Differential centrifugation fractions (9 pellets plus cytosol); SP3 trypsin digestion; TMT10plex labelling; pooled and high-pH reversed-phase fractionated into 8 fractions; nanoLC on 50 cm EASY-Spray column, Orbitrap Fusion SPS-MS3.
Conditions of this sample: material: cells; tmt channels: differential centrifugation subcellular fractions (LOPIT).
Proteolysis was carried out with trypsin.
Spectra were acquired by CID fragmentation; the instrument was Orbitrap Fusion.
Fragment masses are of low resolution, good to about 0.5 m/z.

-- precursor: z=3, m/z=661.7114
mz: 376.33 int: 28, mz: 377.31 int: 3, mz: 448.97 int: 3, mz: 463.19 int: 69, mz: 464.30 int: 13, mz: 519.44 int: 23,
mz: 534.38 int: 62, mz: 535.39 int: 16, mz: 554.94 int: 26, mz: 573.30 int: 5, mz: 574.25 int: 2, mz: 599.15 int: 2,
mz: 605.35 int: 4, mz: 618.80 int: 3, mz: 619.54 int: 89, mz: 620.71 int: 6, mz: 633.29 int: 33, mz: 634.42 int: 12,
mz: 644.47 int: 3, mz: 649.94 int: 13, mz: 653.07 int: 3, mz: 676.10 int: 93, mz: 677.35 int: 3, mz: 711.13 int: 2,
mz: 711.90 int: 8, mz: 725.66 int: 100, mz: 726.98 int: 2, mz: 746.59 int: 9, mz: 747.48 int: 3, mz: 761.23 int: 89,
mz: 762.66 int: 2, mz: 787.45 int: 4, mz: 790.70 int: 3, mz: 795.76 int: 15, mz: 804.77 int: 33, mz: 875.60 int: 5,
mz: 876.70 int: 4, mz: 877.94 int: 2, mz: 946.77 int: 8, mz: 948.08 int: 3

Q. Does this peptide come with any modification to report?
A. Yes, modified as follows: a TMT 6/10/11-plex tag on the N-terminus and a TMT 6/10/11-plex tag on K14.

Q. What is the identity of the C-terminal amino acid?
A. Lysine, written K.

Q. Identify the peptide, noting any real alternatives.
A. [+229.1629]-LDDVDHLAELVASK[+229.1629]
How sure: 99%

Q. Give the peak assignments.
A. 376.33 (y1), 377.31 (y1 isotope), 463.19 (y2 or b6++), 519.44 (b7++), 534.38 (y3), 535.39 (y3 isotope), 554.94 (b8++), 573.30 (b3), 574.25 (b3 isotope), 599.15 (y9++), 619.54 (b9++), 633.29 (y4), 634.42 (y4 isotope), 644.47 (a4), 676.10 (b10++), 725.66 (b11++), 746.59 (y5), 747.48 (y5 isotope), 761.23 (b12++), 787.45 (b5), 795.76 (b13-H2O++), 804.77 (b13++), 875.60 (y6)

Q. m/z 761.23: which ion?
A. m/z 761.23 is assigned as b12++, that is, the first 12 residues (LDDVDHLAELVA), charge 2+.

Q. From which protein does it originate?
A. Pheromone-regulated membrane protein 10 (PAPYR_5734, A0ABQ8UKQ8), residues 263 to 276.

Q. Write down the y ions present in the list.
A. y1, y3, y4, y5, y6 and y9.

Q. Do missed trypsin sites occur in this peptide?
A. No.